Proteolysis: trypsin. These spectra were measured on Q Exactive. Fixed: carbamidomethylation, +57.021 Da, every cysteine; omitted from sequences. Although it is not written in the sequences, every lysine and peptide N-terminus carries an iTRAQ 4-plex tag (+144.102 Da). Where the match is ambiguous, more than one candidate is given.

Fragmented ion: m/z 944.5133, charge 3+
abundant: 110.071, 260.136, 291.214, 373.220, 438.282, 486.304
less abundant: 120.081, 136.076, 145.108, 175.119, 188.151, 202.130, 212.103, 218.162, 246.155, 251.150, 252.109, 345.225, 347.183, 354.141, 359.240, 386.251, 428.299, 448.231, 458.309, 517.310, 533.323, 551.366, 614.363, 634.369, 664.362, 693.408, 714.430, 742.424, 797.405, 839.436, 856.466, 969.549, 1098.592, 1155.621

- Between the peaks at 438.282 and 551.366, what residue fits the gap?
  A gap of 113.084 fits leucine or isoleucine (L/I), residue mass 113.084.

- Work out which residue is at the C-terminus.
  K, lysine.

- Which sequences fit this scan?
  {"DILQQNLELHNLTPNTEYLFK": "99%"}

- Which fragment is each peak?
  110.071 -> imm H; 120.081 -> imm F; 136.076 -> imm Y; 145.108 -> intact tag; 212.103 -> int. PN; 251.150 -> int. LH; 252.109 -> int. HN; 260.136 -> b1; 291.214 -> y1; 345.225 -> a2; 373.220 -> b2; 438.282 -> y2; 458.309 -> a3; 486.304 -> b3; 551.366 -> y3; 614.363 -> b4; 714.430 -> y4; 742.424 -> b5; 839.436 -> b6-NH3; 856.466 -> b6; 969.549 -> b7; 1098.592 -> b8; 1155.621 -> y8

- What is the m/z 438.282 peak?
  The signal at m/z 438.282 corresponds to y2, namely the last 2 residues (FK), charge 1+.

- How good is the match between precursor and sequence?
  Theoretical m/z 944.5109; mass error +2.5 ppm.

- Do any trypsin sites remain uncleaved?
  There are none.

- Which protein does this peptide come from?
  Tripartite motif-containing protein 42 (Trim42, Q9D2H5), residues 658 to 678.